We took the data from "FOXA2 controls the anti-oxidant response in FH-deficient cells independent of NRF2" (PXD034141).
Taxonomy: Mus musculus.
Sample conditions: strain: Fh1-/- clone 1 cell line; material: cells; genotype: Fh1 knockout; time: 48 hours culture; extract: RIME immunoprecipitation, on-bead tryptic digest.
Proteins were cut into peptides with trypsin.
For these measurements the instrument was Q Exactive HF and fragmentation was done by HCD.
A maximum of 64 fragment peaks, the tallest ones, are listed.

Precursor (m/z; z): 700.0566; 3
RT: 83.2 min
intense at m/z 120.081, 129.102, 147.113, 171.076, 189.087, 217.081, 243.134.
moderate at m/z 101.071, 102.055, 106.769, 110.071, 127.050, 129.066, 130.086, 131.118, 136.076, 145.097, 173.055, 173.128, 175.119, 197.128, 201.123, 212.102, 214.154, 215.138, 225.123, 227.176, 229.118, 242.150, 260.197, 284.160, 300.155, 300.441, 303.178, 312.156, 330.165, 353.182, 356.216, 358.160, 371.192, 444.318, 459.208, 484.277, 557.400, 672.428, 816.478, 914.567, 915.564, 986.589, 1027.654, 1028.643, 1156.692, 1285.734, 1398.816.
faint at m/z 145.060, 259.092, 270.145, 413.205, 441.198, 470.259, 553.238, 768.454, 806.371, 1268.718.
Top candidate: TDLEIQIEELNKDLALLK
Confidence: 0.99
Calculated monoisotopic mass: 2097.1569 Da; Explained intensity: 52%; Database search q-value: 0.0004; Species: Mus musculus; Neutral mass: 2097.148 Da
Fragment ions: [(101.07, "Imm-Q"), (102.06, "Imm-E"), (129.10, "y1-H2O"), (130.09, "y1-NH3"), (147.11, "y1"), (189.09, "a2"), (217.08, "b2"), (260.20, "y2"), (300.16, "internal DLA"), (312.16, "b3-H2O"), (330.17, "b3"), (353.18, "internal EIQ-H2O"), (356.22, "internal LEI"), (358.16, "internal DLE"), (371.19, "internal EIQ"), (441.20, "b4-H2O"), (444.32, "y4"), (459.21, "b4"), (484.28, "internal LEIQ"), (557.40, "y5"), (672.43, "y6"), (914.57, "y8"), (915.56, "y8 iso1"), (1027.65, "y9"), (1156.69, "y10"), (1268.72, "y11-NH3"), (1285.73, "y11"), (1398.82, "y12")]